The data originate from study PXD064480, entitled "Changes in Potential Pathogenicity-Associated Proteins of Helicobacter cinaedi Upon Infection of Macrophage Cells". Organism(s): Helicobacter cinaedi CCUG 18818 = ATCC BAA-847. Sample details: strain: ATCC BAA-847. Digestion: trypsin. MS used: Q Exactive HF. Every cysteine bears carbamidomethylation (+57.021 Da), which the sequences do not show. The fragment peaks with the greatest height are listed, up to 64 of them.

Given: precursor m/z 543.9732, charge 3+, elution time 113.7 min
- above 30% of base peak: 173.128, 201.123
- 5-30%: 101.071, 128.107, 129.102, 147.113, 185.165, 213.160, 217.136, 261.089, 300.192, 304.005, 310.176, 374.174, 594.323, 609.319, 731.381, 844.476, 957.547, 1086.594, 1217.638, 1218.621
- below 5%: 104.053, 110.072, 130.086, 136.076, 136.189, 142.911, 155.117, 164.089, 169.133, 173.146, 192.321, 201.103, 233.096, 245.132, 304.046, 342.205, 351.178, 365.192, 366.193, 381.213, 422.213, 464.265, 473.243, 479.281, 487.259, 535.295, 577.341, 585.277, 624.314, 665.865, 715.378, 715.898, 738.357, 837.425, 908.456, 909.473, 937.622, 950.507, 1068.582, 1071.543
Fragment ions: {"y1 +K": 147.113, "y2 +Y": 310.176, "y3 +A": 381.213, "y5 +NV": 594.323, "y6 +H": 731.381, "y6++": 366.193, "y7 +I": 844.476, "y8 +L": 957.547, "y8++": 479.281, "y9 +E": 1086.594, "y10 +M": 1217.638, "y10++": 609.319, "y11++ +I": 665.865, "b2 +TV": 201.123, "b3 +V": 300.192, "y1-H2O": 129.102, "y1-NH3": 130.086, "y9-H2O": 1068.582, "y9-NH3++": 535.295, "a2": 173.128, "VI-CO internal": 185.165, "VI internal": 213.160, "IM-CO internal": 217.136, "ME-CO internal": 233.096, "IM internal": 245.132, "ME internal": 261.089, "HNV internal": 351.178, "IHN internal": 365.192, "IME internal": 374.174, "HNVA internal": 422.213, "VIME internal": 473.243, "IMEL internal": 487.259, "imm. M": 104.053, "imm. H": 110.072, "imm. Y": 136.076}
Best candidate: TVVIMELIHNVAYK
Posterior probability: 99%
Also possible: none found
Mods: none | Elemental formula: C75H124N18O20S | Calculated monoisotopic mass: 1628.8960 Da | Precursor mass error: +1.1 ppm | Matched intensity: 79% | Backbone bonds with an ion: 11 of 13 | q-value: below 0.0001 | Protein match: ATP synthase subunit beta (atpD, A0AAI8QH18) | Protein positions: 159-172 | Observed mass: 1628.898 Da